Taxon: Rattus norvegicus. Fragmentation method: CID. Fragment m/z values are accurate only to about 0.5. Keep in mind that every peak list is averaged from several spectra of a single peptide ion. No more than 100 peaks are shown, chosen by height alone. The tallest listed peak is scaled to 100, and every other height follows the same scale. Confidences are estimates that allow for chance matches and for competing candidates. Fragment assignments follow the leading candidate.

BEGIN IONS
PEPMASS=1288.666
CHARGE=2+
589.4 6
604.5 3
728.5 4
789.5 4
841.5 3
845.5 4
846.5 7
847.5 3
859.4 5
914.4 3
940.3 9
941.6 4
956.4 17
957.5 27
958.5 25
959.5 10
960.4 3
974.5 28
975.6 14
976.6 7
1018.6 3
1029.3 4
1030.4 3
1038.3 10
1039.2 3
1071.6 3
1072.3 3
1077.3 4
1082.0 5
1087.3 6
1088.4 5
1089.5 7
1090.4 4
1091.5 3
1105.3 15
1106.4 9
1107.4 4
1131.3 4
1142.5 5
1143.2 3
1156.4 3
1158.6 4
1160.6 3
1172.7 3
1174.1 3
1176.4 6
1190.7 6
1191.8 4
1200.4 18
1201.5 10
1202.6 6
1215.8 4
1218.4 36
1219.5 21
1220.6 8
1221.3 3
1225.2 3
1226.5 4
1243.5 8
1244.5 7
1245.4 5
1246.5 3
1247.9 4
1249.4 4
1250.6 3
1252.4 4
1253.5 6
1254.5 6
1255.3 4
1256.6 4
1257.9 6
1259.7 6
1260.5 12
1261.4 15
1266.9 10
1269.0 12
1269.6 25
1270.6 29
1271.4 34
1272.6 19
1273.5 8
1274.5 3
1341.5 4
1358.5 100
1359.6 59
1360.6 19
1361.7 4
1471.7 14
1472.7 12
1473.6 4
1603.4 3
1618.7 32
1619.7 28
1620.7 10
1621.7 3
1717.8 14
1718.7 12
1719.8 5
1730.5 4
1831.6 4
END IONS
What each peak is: 589.4 y(5); 789.5 y(7) +AE; 846.5 y(8) +G; 974.5 y(9) +Q; 1089.5 y(10) +D; 1358.5 y(13) +APT; 1471.7 y(14) +I; 1618.7 y(15) +F; 1717.8 y(16) +V; 1038.3 y(19)²⁺ +PFI; 859.4 b(8); 1105.3 b(10) +VF; 1218.4 b(11) +I; 956.4 y(9)-H2O; 957.5 y(9)-NH3; 1269.6 y(12)-H2O; 1270.6 y(12)-NH3; 1341.5 y(13)-NH3; 841.5 b(8)-H2O; 940.3 b(9)-H2O; 1200.4 b(11)-H2O; 847.5 y(8) M+1; 975.6 y(9) M+1; 1090.4 y(10) M+1; 1106.4 b(10) M+1; 1201.5 b(11)-H2O M+1; 1219.5 b(11) M+1; 1359.6 y(13) M+1; 1472.7 y(14) M+1; 1619.7 y(15) M+1; 1718.7 y(16) M+1
Possible identities: {"TAELSPFIVFIAPTDQGAETEALR": 0.99}
Modified residues: none
Calculated monoisotopic mass: 2575.3170 Da
Matched intensity: 58%